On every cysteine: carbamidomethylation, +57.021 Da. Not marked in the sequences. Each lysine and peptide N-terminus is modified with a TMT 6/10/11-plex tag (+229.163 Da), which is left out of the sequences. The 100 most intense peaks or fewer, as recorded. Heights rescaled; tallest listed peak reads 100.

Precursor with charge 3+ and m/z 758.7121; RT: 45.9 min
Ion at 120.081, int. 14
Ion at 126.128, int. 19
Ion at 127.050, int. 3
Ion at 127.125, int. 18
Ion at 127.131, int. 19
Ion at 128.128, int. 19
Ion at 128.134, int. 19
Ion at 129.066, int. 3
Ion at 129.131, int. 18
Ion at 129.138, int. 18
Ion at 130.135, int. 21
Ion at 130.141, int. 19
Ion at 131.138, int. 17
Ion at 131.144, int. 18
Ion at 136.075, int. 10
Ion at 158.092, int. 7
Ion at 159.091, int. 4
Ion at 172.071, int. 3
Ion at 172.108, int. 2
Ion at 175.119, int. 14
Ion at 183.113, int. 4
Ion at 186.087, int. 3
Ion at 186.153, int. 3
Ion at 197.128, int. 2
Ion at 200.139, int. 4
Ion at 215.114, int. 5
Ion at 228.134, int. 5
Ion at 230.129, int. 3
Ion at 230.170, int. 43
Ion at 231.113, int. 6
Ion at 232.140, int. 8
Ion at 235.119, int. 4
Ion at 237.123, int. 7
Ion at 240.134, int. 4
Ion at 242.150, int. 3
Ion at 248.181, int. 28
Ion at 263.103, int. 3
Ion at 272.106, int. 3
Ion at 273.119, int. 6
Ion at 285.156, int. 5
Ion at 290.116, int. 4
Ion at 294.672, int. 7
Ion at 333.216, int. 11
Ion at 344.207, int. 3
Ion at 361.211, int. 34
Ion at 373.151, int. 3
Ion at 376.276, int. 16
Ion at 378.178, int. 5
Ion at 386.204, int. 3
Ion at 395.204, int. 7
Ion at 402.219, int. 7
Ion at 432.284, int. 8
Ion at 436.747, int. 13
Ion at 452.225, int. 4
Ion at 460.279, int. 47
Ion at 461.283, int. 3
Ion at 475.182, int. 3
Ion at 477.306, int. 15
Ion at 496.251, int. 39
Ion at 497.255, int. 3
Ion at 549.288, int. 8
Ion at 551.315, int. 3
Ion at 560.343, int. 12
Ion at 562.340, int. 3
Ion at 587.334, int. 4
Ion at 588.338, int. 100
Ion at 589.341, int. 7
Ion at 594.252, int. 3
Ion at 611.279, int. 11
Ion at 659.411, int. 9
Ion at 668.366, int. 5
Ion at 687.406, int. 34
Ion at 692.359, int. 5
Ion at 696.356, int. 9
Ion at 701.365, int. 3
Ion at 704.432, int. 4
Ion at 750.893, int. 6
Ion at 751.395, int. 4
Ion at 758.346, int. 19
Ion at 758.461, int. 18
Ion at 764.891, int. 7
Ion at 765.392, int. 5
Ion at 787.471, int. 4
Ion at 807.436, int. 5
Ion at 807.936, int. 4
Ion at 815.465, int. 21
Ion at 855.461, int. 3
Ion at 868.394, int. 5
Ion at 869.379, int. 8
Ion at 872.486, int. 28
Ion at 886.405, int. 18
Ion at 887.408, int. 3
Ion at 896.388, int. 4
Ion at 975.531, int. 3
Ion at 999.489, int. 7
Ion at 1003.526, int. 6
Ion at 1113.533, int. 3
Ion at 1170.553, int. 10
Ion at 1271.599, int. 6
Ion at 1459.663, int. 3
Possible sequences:
- MVQVQGMTGNIQFDTYGR - 99%
Monoisotopic mass: 2273.1136 Da
Mass error: +0.4 ppm
Share of listed intensity explained: 76%
Stretches of unproven order: Q12-F13
Assignments:
- 120.081: imm F
- 126.128: tag reporter
- 127.125: tag reporter
- 127.131: tag reporter
- 128.128: tag reporter
- 128.134: tag reporter
- 129.131: tag reporter
- 129.138: tag reporter
- 130.135: tag reporter
- 130.141: tag reporter
- 131.138: tag reporter
- 131.144: tag reporter
- 136.075: imm Y
- 158.092: y_1-NH3
- 172.071: int. GN
- 175.119: y_1
- 186.087: int. QG
- 200.139: int. VQ-CO
- 215.114: y_2-NH3
- 228.134: int. VQ
- 230.170: intact tag
- 232.140: y_2
- 242.150: int. IQ
- 263.103: int. FD
- 272.106: int. GMT-H2O
- 273.119: int. TGN
- 285.156: int. VQG
- 290.116: int. GMT
- 333.216: a_1
- 361.211: b_1
- 378.178: y_3-NH3
- 386.204: int. TGNI
- 395.204: y_3
- 432.284: a_2
- 460.279: b_2
- 461.283: b_2 isotope
- 496.251: y_4
- 497.255: y_4 isotope
- 560.343: a_3
- 588.338: b_3
- 589.341: b_3 isotope
- 594.252: y_5-NH3
- 611.279: y_5
- 659.411: a_4
- 687.406: b_4
- 787.471: a_5
- 815.465: b_5
- 855.461: b_6-NH3
- 868.394: y_7-H2O
- 869.379: y_7-NH3
- 872.486: b_6
- 886.405: y_7
- 887.408: y_7 isotope
- 975.531: a_7
- 999.489: y_8
- 1003.526: b_7
- 1113.533: y_9
- 1170.553: y_10
- 1271.599: y_11
- 1459.663: y_13

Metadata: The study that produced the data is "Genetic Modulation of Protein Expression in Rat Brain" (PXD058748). The sample originates from Rattus norvegicus. Experimental condition: material: whole brain. Protein digestion was performed with trypsin. The spectra come from Orbitrap Fusion, and fragmentation was by HCD.